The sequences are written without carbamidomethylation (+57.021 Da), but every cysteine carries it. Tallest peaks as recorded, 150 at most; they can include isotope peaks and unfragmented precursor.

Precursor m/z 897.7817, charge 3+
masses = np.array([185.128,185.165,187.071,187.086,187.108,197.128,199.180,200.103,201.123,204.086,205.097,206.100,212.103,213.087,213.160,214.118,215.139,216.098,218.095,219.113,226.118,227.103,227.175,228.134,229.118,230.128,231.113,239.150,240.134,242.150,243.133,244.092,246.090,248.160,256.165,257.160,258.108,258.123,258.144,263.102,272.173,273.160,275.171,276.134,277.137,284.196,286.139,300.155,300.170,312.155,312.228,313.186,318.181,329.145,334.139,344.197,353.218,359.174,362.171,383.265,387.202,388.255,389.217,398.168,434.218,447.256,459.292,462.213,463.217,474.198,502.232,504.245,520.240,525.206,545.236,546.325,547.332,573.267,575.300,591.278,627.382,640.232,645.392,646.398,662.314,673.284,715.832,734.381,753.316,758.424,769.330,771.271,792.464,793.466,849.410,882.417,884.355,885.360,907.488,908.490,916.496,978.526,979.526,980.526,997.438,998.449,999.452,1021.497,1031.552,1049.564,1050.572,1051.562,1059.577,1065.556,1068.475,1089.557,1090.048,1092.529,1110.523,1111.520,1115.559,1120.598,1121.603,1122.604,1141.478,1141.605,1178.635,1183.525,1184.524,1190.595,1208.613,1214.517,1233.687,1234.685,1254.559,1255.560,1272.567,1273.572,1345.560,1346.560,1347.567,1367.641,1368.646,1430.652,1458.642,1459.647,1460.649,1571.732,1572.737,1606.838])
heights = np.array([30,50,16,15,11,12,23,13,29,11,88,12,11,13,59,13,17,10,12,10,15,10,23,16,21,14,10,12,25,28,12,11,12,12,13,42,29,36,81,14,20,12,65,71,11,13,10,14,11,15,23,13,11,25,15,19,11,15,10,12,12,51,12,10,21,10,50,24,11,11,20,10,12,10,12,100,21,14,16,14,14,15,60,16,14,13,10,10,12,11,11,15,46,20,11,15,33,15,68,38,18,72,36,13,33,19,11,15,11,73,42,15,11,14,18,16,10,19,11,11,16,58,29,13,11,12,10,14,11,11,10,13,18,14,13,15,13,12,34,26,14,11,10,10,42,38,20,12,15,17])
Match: GFAWLDTGNHDMLLAAADFVSAIQK - 99%
PTMs: none
Chemical formula: C122H183N31O36S
Calculated mass: 2690.3163 Da
Precursor error: +2.6 ppm
Matched intensity: 62%
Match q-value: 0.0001
Protein match: Glucose-1-phosphate thymidylyltransferase (rfbA, C7G9J9)
Neutral mass: 2690.323 Da
Stretches of unproven order: G1-F2, D6-D11, Q24-K25
Annotated peaks: 185.128 is internal LA | 187.071 is internal AD | 187.086 is b2-H2O | 187.108 is internal VS | 199.180 is internal LL-CO | 201.123 is internal LD-CO | 205.097 is b2 | 206.100 is b2 iso1 | 214.118 is internal AAA | 219.113 is internal FA | 227.175 is internal LL | 229.118 is internal LD | 242.150 is internal IQ | 256.165 is internal LAA | 257.160 is y2-H2O | 258.108 is internal AAD | 258.123 is b3-H2O | 258.144 is y2-NH3 | 263.102 is internal DF | 272.173 is internal WL-CO | 275.171 is y2 | 276.134 is b3 | 277.137 is b3 iso1 | 300.170 is internal WL | 313.186 is internal AIQ | 329.145 is internal AAAD | 334.139 is internal ADF | 362.171 is internal DFV | 388.255 is y3 | 434.218 is a4 | 459.292 is y4 | 462.213 is b4 | 463.217 is b4 iso1 | 546.325 is y5 | 547.332 is y5 iso1 | 575.300 is b5 | 627.382 is y6-H2O | 645.392 is y6 | 646.398 is y6 iso1 | 673.284 is b12++ | 792.464 is y7 | 793.466 is y7 iso1 | 907.488 is y8 | 908.490 is y8 iso1 | 978.526 is y9 | 979.526 is y9 iso1 | 980.526 is y9 iso2 | 1031.552 is y10-H2O | 1049.564 is y10 | 1050.572 is y10 iso1 | 1115.559 is y21++ | 1120.598 is y11 | 1121.603 is y11 iso1 | 1122.604 is y11 iso2 | 1214.517 is b11 | 1233.687 is y12 | 1234.685 is y12 iso1 | 1345.560 is b12 | 1346.560 is b12 iso1 | 1347.567 is b12 iso2 | 1430.652 is a13 | 1458.642 is b13 | 1459.647 is b13 iso1 | 1460.649 is b13 iso2 | 1571.732 is b14 | 1572.737 is b14 iso1

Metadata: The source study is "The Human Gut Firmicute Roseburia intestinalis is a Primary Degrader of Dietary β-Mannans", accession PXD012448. The sample is from Roseburia intestinalis L1-82. The sample: strain: L1-82; genome: PRJNA30005; medium: YCFA with 0.5% glucose; time: mid-exponential phase. The proteins had been digested by trypsin. MS instrument: Q Exactive | fragmentation: HCD.